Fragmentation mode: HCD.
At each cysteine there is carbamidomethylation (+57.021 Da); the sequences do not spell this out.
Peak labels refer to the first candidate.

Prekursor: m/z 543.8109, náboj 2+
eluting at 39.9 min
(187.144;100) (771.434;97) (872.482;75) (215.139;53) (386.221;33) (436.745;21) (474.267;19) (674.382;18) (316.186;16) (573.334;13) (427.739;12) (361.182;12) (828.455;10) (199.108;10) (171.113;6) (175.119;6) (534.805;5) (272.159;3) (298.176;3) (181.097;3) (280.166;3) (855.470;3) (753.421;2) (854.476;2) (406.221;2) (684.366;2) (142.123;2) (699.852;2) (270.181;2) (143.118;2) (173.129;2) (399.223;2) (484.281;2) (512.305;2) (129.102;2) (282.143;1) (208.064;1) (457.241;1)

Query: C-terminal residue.
Arginine, i.e. R.

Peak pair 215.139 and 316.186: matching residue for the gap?
The gap comes to 101.047. The residue that fits is threonine (T), residue mass 101.048.

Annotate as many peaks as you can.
[(143.118, "int. LG-CO"), (171.113, "int. LG"), (175.119, "y_1"), (181.097, "int. TP-H2O"), (187.144, "a_2"), (199.108, "int. TP"), (215.139, "b_2"), (270.181, "int. VLG"), (298.176, "b_3-H2O"), (316.186, "b_3"), (361.182, "y_3"), (386.221, "y_7^2"), (399.223, "int. TPTV"), (427.739, "y_8-H2O^2"), (436.745, "y_8^2"), (457.241, "y_4-NH3"), (474.267, "y_4"), (484.281, "y_9-H2O^2"), (534.805, "precursor-H2O^2"), (573.334, "y_5"), (674.382, "y_6"), (753.421, "y_7-H2O"), (771.434, "y_7"), (854.476, "y_8-H2O"), (872.482, "y_8")]

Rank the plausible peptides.
TITPTVLGER (0.99)

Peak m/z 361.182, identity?
The ion observed at m/z 361.182 is y_3. It represents the last 3 residues (GER), charge 1+.